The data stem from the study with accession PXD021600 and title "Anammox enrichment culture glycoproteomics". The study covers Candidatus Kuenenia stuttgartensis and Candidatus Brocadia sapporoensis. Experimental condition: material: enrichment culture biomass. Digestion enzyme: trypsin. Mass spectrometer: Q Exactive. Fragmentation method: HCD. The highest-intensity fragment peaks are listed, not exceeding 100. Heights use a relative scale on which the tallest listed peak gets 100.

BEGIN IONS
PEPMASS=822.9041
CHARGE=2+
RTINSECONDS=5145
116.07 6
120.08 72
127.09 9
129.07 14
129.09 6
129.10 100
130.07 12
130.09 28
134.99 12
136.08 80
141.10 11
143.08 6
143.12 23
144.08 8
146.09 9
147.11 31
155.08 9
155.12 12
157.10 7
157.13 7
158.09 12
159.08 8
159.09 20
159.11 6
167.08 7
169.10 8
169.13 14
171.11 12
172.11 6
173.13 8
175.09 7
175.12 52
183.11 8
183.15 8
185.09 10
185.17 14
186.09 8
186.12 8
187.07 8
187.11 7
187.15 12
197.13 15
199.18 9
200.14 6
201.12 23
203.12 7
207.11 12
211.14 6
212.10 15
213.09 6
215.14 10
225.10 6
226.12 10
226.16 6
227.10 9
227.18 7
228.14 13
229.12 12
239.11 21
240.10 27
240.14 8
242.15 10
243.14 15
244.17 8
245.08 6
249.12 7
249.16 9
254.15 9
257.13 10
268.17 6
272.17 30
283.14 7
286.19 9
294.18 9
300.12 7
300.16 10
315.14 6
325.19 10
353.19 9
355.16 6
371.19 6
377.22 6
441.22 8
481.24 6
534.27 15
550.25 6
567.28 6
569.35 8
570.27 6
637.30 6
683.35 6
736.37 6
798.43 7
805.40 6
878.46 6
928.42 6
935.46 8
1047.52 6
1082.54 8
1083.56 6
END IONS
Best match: QQIEGFSTALEM(+15.99)FK 0.90
Modifications: oxidation on M12
Elemental formula: C73H113N17O24S
Error: +4.3 ppm
Explained intensity: 28%
Backbone bonds with an ion: 6 of 13
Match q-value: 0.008
Protein's organism: Kuenenia stuttgartiensis
Measured neutral mass: 1643.794 Da
Peaks accounted for: F immonium 120.08 | y1-H2O+ 129.10 | y1-NH3+ 130.09 | y1+ 147.11 | b2-H2O+ 239.11 | b2-NH3+ 240.10 | b2+ 257.13 | y2+ 294.18 | b3-NH3+ 353.19 | y3-CH4SO+ 377.22 | y3+ 441.22 | b4-H2O+ 481.24 | y4+ 570.27 | y5+ 683.35 | y6-H2O+ 736.37 | y8-CH4SO+ 878.46